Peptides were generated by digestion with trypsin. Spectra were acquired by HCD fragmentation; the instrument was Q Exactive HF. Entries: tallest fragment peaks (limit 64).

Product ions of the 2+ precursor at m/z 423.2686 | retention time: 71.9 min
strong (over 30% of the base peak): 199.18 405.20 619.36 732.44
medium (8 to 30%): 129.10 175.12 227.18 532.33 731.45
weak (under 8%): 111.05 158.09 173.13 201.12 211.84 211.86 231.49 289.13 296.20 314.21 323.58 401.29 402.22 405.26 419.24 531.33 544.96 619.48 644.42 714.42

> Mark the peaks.
mz,ion
175.12,y1 +R
419.24,y3 +LM
532.33,y4 +L
619.36,y5 +S
732.44,y6 +L
227.18,b2 +IL
314.21,b3 +S
158.09,y1-NH3
289.13,y2-NH3
402.22,y3-NH3
296.20,b3-H2O
199.18,a2
173.13,int. LS-CO
201.12,int. LS

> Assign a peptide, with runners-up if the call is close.
ILSLLMR
How sure: 0.99
Other candidates: none

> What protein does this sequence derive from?
Stage 0 sporulation protein A homolog (CD630_25710, Q182R0), residues 172 to 178.